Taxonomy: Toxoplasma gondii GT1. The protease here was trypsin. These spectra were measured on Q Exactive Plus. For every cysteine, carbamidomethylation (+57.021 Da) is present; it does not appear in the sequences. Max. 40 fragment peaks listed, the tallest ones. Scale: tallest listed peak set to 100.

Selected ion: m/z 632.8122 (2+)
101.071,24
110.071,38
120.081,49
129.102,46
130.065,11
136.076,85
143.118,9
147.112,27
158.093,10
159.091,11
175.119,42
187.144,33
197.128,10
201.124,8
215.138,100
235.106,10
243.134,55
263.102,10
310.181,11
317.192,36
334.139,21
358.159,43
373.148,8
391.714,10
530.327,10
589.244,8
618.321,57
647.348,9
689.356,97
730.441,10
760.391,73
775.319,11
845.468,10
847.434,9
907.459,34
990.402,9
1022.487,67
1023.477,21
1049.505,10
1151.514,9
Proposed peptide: LEDFAASVDAAR, high
Chemical formula: C54H85N15O20 | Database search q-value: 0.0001 | Source protein: Clathrin heavy chain (TGGT1_290950, A0A125YSB0) | Residues: 1273-1284 | Taxon: Toxoplasma gondii | Measured neutral mass: 1263.610 Da | Order not fixed by the main ion series: L1-E2, S7-D9
What each peak is:
  120.081 imm(F)
  158.093 y(1)-NH3+
  175.119 y(1)+
  215.138 a(2)+
  235.106 int. DF-CO
  243.134 b(2)+
  263.102 int. DF
  317.192 y(3)+
  334.139 int. DFA
  358.159 b(3)+
  618.321 y(6)+
  689.356 y(7)+
  760.391 y(8)+
  907.459 y(9)+
  1022.487 y(10)+